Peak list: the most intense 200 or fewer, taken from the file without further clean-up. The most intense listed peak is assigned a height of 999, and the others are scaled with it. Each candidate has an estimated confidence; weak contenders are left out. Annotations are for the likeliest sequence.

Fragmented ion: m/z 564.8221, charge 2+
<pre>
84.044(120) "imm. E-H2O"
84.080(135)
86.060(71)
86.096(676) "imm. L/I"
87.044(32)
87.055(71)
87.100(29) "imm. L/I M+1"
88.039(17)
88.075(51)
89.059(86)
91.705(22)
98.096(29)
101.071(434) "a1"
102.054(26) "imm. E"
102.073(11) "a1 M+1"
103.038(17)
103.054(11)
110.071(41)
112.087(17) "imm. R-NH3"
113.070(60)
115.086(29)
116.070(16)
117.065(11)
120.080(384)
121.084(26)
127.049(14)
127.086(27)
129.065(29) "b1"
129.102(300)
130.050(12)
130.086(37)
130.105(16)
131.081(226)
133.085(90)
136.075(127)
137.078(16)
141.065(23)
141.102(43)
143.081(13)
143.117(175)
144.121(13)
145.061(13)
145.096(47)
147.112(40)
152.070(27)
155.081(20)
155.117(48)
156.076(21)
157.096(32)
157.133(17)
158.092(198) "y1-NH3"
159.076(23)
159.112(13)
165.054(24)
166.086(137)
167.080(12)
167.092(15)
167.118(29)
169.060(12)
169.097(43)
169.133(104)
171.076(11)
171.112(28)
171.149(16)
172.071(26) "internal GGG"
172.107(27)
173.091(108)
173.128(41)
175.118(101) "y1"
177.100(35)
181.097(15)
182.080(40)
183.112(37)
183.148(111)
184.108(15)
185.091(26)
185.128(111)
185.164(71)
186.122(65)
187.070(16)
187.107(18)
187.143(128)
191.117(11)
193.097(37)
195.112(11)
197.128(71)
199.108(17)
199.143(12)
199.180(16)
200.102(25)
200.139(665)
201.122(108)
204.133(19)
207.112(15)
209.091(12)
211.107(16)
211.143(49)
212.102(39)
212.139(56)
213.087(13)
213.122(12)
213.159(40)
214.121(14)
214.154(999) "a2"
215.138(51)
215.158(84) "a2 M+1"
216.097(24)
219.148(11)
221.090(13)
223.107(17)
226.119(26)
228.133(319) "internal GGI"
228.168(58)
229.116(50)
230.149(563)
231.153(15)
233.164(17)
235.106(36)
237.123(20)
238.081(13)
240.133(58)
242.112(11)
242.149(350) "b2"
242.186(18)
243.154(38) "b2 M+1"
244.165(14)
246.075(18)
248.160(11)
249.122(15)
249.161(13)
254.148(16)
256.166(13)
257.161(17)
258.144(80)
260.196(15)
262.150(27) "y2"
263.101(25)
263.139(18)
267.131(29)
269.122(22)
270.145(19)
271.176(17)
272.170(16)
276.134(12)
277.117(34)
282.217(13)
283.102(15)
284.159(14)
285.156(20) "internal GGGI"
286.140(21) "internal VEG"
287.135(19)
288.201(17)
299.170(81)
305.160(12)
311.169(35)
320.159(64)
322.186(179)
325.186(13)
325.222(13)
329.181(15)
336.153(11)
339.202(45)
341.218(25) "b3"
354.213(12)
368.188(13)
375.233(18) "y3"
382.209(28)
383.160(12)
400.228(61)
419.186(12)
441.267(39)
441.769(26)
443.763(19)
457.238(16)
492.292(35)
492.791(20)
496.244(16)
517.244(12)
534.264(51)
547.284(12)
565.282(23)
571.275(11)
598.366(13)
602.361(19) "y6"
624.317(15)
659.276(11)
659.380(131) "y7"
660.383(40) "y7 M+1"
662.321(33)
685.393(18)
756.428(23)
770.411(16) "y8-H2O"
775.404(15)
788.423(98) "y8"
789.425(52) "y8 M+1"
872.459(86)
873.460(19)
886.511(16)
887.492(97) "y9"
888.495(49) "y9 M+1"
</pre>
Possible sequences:
- [+57.0215]-ALVEGGGILSR | 40%

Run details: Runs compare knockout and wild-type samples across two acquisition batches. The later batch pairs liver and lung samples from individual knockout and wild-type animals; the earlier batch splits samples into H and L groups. The protease used was trypsin. Fragmentation used: HCD.